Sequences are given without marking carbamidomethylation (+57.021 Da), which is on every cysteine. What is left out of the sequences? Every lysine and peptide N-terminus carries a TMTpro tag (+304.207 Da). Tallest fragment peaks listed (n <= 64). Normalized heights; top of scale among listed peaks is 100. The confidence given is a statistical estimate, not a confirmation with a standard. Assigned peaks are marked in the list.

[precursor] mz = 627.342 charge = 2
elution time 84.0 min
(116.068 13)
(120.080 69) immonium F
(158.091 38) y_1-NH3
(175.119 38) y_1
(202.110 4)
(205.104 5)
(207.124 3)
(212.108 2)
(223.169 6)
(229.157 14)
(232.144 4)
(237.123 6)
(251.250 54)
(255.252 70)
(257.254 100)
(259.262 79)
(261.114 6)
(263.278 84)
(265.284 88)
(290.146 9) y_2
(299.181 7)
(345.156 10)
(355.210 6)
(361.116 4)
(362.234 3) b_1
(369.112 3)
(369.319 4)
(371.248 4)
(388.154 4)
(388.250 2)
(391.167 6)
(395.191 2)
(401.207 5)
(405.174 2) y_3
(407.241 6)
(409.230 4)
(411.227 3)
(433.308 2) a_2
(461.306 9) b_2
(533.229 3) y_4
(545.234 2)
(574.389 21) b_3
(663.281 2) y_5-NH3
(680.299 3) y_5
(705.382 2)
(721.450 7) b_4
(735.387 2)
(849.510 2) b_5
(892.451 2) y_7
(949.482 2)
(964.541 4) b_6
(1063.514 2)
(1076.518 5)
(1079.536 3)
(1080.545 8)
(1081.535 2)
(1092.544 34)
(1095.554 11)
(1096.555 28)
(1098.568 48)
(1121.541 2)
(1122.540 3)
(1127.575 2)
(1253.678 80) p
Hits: {"GVLFQDDR": "99%"}
Modified residues: only the fixed ones
Formula: C49[13C]7H89N13[15N]2O17
Share of listed intensity explained: 28%
Bond coverage: 7 of 7
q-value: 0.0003
Neutral mass: 1252.669 Da
Specificity: one end was not made by the enzyme

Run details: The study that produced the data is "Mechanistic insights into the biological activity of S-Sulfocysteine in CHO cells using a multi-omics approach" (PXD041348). Taxonomy: Cricetulus griseus. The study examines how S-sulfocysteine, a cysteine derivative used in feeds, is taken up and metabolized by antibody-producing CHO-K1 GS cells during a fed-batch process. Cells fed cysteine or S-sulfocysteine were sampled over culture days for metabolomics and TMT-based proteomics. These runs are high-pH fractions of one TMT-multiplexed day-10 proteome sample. Experimental condition: run type: fraction series; strain: CHO-K1 GS; material: cells; extract: tryptic peptides, high pH reversed-phase fraction; fraction: fraction 2. enzyme=trypsin. For these measurements the instrument was timsTOF Pro.